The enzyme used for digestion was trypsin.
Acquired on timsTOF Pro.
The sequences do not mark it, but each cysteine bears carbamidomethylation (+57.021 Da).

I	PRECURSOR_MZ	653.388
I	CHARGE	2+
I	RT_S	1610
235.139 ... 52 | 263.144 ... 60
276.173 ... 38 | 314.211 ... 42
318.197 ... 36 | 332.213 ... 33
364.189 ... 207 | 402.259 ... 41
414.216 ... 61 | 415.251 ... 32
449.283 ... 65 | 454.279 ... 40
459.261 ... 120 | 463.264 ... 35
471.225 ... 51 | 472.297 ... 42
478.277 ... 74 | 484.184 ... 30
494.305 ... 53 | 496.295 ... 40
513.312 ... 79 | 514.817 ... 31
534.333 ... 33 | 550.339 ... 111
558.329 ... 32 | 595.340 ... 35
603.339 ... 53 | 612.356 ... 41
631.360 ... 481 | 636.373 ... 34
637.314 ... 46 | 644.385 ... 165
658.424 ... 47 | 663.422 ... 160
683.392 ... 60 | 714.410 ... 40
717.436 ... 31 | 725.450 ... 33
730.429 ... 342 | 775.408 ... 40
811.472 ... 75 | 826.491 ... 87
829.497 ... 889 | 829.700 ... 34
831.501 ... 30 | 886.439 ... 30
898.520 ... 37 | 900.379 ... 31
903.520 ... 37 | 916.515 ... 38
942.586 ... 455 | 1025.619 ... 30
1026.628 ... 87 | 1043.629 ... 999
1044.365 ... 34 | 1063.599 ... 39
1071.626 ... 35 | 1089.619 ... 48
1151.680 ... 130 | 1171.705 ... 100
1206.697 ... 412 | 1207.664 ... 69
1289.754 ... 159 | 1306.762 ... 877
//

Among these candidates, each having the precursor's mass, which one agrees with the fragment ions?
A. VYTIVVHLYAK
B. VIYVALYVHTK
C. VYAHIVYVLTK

It's A: VYTIVVHLYAK. Per candidate, the matched b and y ions number 10 for A, 1 for B and 4 for C.

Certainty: 99%
Peak annotations:
  263.144 b2
  314.211 int. TIV
  364.189 b3
  414.216 int. HLY
  415.251 y7^2
  454.279 b8-18^2
  459.261 b4-18
  494.305 y4
  513.312 y9-18^2
  558.329 b5-18
  595.340 y10-17^2
  631.360 y5
  644.385 p-18^2
  730.429 y6
  829.497 y7
  942.586 y8
  1025.619 y9-18
  1043.629 y9
  1206.697 y10